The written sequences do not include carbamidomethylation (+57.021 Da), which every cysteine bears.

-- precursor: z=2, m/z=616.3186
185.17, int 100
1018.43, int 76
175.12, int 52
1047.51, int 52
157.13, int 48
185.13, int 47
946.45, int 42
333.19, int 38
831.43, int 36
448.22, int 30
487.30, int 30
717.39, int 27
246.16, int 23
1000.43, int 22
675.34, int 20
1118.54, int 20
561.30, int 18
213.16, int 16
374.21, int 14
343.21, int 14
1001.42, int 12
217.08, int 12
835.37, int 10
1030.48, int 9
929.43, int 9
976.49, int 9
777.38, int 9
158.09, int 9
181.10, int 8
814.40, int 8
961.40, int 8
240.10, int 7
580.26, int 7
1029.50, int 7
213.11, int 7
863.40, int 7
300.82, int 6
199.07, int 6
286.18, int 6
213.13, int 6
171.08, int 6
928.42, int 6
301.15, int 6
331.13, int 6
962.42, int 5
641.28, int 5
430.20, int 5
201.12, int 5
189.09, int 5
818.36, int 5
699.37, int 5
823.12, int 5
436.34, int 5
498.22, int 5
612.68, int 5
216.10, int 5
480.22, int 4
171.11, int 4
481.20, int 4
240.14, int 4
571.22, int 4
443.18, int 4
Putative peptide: LATDNTELQAR
Reliability: high, 99%
Mods: none; Molecular formula: C50H86N16O20; Error: +1.8 ppm; Intensity explained: 48%; Backbone bonds with an ion: 9 of 10; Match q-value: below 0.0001; Source protein: Nuclear mitotic apparatus protein 1 (Numa1, F1LW91); Taxon: Rattus norvegicus; Measured neutral mass: 1230.623 Da
What each peak is:
185.17, int 100 none
1018.43, int 76 none
175.12, int 52 y1
1047.51, int 52 y9
157.13, int 48 a2
185.13, int 47 b2
946.45, int 42 y8
333.19, int 38 none
831.43, int 36 y7
448.22, int 30 none
487.30, int 30 y4
717.39, int 27 y6
246.16, int 23 y2
1000.43, int 22 none
675.34, int 20 none
1118.54, int 20 y10
561.30, int 18 none
213.16, int 16 none
374.21, int 14 y3
343.21, int 14 none
1001.42, int 12 none
217.08, int 12 TD internal
835.37, int 10 none
1030.48, int 9 y9-NH3
929.43, int 9 y8-NH3
976.49, int 9 none
777.38, int 9 none
158.09, int 9 y1-NH3
181.10, int 8 none
814.40, int 8 y7-NH3
961.40, int 8 none
240.10, int 7 none
580.26, int 7 none
1029.50, int 7 y9-H2O
213.11, int 7 none
863.40, int 7 none
300.82, int 6 none
199.07, int 6 TD-H2O internal
286.18, int 6 b3
213.13, int 6 none
171.08, int 6 none
928.42, int 6 none
301.15, int 6 none
331.13, int 6 TDN internal
962.42, int 5 none
641.28, int 5 none
430.20, int 5 none
201.12, int 5 none
189.09, int 5 TD-CO internal
818.36, int 5 none
699.37, int 5 y6-H2O
823.12, int 5 none
436.34, int 5 none
498.22, int 5 b5-NH3
612.68, int 5 none
216.10, int 5 NT internal
480.22, int 4 none
171.11, int 4 none
481.20, int 4 none
240.14, int 4 none
571.22, int 4 none
443.18, int 4 none

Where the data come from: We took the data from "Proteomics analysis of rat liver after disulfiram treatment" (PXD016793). Material from Rattus norvegicus was analysed. Experimental condition: strain: Sprague-Dawley; material: liver; treatment: none (standard diet alone); dose: 0 mg/kg body weight; medium: standard diet; time: 12 weeks. Proteins were subjected to digestion with trypsin. The fragmentation method was HCD, and the measurements were made on Q Exactive.